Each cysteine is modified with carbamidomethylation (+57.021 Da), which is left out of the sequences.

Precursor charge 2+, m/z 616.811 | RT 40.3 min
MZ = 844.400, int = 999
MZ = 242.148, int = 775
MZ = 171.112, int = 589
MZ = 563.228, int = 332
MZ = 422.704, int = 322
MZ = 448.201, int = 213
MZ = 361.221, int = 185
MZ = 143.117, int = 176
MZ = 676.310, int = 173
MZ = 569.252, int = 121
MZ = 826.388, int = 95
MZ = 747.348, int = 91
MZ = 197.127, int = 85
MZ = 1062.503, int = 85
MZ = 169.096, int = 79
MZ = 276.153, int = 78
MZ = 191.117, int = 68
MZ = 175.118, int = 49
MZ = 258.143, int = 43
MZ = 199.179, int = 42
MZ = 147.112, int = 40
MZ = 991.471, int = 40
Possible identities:
  VAAFPALN[+0.9840]GDEK - 0.99
Modifications: deamidation on N8; Intensity explained: 91%; Bond coverage: 9 of 11; Residues the ladder does not order: V1-A2, G9-D10
Labelled peaks:
ion	m/z
a2	143.117
y1	147.112
internal PA	169.096
b2	171.112
b3	242.148
y2-H2O	258.143
y2	276.153
y8²⁺	422.704
y4	448.201
y5	563.228
internal PALN[+0.9840]GD	569.252
y6	676.310
y7	747.348
y8-H2O	826.388
y8	844.400
y9	991.471
y10	1062.503

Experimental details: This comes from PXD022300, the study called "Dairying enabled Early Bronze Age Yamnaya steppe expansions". Sample conditions: organism: Homo sapiens; material: dental calculus (ancient). For digestion, trypsin was used. Data acquired on Q Exactive HF.